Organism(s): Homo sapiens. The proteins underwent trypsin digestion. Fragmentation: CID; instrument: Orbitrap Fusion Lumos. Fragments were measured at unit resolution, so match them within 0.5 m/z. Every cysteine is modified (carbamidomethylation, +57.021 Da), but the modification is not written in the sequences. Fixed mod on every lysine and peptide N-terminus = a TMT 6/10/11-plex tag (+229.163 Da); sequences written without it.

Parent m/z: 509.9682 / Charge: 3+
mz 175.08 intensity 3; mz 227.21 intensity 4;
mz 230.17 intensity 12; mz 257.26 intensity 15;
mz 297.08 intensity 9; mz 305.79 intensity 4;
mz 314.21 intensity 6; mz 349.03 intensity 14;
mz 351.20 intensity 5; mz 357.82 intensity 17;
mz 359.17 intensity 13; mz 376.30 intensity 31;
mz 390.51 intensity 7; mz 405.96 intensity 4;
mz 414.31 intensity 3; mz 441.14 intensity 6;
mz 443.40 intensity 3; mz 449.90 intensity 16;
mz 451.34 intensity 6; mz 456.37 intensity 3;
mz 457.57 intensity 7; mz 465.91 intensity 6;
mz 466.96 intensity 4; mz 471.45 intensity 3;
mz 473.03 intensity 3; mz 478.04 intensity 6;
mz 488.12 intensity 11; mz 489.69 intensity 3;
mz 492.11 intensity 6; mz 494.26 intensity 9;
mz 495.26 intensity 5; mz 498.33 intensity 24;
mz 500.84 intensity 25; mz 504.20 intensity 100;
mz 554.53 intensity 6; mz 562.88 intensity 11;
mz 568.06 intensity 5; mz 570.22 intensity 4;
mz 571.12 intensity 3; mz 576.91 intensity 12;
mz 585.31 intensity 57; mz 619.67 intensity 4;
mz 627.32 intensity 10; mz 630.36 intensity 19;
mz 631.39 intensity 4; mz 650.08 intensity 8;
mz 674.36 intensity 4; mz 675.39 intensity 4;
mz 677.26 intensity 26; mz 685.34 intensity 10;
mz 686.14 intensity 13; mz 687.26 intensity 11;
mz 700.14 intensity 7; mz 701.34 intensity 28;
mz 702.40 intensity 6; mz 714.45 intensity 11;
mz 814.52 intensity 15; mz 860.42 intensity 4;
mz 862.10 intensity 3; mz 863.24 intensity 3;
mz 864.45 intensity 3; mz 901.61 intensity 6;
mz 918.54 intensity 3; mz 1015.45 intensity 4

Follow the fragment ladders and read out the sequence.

The precursor ion at m/z 509.9682 carries charge 3+, so its neutral mass is 1526.883 Da.

Beginning at water plus a proton (19.018), read the y ions from the C-terminus:
y1 376.30: +357.28 = K(+229.16)
y3 627.32: +251.02 = perhaps H + N (order unknown)
y4 714.45: +87.13 = S
Delta mass, final y ion to intact peptide (MH+): 813.44 = a stretch of undetermined residues

From the N-terminus, the b series, with one proton (1.007) as its origin:
b ion 630.36: +629.35 = a stretch of undetermined residues
b ion 701.34: +70.98 = A
b ion 814.52: +113.18 = L/I
b ion 901.61: +87.09 = S
b ion 1015.45: +113.84 = N
The last b ion falls 494.43 short of MH+ minus water, which corresponds to perhaps H + K(+229.16) (order unknown)

Across the two ladders, b 1015.45 to the complement of y 376.30: 137.15 = H

Reading, N- to C-terminus: [gap 629.35]ALSNHK (unresolved stretches are given as masses). Each L may be isoleucine.

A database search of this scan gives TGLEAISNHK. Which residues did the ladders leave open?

(tmt)-TGLE weighs 629.359, for the gap of 629.35.
Total: 1526.882 Da calculated, 1526.883 Da from the precursor.

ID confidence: 0.99
Marked peaks: 504.20 (p-H2O+++) | 376.30 (y1+) | 701.34 (b5+) | 630.36 (b4+) | 357.82 (y4++) | 449.90 (y6++) | 814.52 (b6+) | 257.26 (y2++) | 359.17 (y1-NH3+) | 576.91 (b9++) | 714.45 (y4+) | 627.32 (y3+) | 702.40 (b5+ isotope) | 901.61 (b7+) | 451.34 (b7++) | 314.21 (y3++) | 351.20 (b5++) | 1015.45 (b8+) | 631.39 (b4+ isotope) | 414.31 (y5++)